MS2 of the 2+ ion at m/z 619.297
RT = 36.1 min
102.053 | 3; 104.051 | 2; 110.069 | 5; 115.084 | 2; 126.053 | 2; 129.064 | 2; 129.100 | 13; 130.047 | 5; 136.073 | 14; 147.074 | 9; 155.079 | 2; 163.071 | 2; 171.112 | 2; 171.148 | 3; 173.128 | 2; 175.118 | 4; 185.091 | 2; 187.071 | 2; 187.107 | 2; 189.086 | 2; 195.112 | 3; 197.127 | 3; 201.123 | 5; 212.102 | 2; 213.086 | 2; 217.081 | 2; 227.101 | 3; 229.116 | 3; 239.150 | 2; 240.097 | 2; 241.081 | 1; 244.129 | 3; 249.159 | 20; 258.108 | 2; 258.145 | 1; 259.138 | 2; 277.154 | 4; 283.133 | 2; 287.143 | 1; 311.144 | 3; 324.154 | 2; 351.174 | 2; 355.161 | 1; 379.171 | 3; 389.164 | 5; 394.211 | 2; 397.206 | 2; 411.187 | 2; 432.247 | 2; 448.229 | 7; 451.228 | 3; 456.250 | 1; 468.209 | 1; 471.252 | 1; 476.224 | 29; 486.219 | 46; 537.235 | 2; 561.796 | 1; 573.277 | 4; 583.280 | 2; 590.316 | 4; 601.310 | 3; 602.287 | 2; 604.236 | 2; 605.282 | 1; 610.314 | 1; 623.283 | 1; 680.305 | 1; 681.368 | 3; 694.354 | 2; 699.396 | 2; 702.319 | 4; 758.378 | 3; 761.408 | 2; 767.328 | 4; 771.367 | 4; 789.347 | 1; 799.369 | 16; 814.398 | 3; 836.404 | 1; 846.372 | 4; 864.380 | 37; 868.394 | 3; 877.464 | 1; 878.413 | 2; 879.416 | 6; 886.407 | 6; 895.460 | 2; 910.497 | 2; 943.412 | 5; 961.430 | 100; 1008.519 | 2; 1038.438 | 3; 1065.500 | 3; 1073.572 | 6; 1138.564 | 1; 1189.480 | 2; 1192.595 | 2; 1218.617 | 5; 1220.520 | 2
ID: YIPPSGHPPESG (0.99)
Mods: none
Bond coverage: 8 of 11
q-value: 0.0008
Source protein: Lipoma-preferred partner homolog (Lpp, Q8BFW7)
Location: 276-287
Protein's organism: Mus musculus
Residues whose order the peaks leave open: Y1-I2, P9-E10, S11-G12
Explained peaks: immonium E at 102.05, immonium H at 110.07, immonium Y at 136.07, y2 at 163.07, PS internal at 185.09, ES-CO internal at 189.09, PP internal at 195.11, ES internal at 217.08, PE internal at 227.10, a2 at 249.16, b2 at 277.15, PPE internal at 324.15, PSGH internal at 379.17, y4 at 389.16, PPES internal at 411.19, y5-H2O at 468.21, b4 at 471.25, PPSGH internal at 476.22, y5 at 486.22, PPSGHP internal at 573.28, y6 at 623.28, y7 at 680.31, y8 at 767.33, y9-H2O at 846.37, y9 at 864.38, y10-H2O at 943.41, y10 at 961.43

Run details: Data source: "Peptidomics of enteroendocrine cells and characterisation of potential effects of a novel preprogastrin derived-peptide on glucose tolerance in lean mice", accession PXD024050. The sample material stems from Mus musculus. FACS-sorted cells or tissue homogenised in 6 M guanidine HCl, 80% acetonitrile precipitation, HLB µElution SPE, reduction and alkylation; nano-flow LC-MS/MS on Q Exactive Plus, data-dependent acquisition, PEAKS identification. No enzymatic digestion preceded the measurement of these peptides.